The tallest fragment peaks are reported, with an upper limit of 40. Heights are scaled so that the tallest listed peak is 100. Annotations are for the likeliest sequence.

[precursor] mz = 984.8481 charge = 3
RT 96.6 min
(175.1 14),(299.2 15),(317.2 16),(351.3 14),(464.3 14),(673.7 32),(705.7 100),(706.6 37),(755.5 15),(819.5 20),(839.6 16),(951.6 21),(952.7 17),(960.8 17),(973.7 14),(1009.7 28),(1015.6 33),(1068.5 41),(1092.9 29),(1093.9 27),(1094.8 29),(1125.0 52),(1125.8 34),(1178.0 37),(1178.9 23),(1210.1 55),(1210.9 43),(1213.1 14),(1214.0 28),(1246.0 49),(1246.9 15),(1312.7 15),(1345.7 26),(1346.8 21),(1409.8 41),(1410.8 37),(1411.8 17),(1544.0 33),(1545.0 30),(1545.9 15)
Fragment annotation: 351.3 = y_3+; 819.5 = y_7+; 1015.6 = y_9+; 1312.7 = y_12+; 1409.8 = y_13+; 705.7 = y_13++; 1068.5 = y_20++; 1125.0 = y_21++; 1210.1 = y_23++; 317.2 = b_3+; 464.3 = b_4+; 1544.0 = b_15+; 299.2 = b_3-H2O+; 175.1 = a_2+; 951.6 = y_27+++ or y_18-H2O++; 960.8 = y_18++ or b_19-H2O++; 1410.8 = y_13+ isotope; 1545.0 = b_15+ isotope
Best match: TTNFAGILSQGLRIAPPEAPVTGYM[Oxidation]FGK [probable, 90%]
Elemental formula: C134H210N34O39S
Theoretical neutral mass: 2951.5215 Da
Mass error: +0.3 ppm
Share of listed intensity explained: 50%
Bond coverage: 10 of 27
Protein: Poly [ADP-ribose] polymerase 1 (PARP1, P09874)
Position in protein: 866-893
Organism: Homo sapiens
Neutral mass: 2951.522 Da
Residues the ladder does not order: T1-N3, G6-I7, S9-A15, P17-A19, P20-V21, T22-M25, F26-K28

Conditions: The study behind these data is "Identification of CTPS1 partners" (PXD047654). The origin of the sample is Homo sapiens. Digestion: trypsin. Instrument: Orbitrap Fusion (fragmentation by HCD). Fragment tolerance: 0.5 m/z.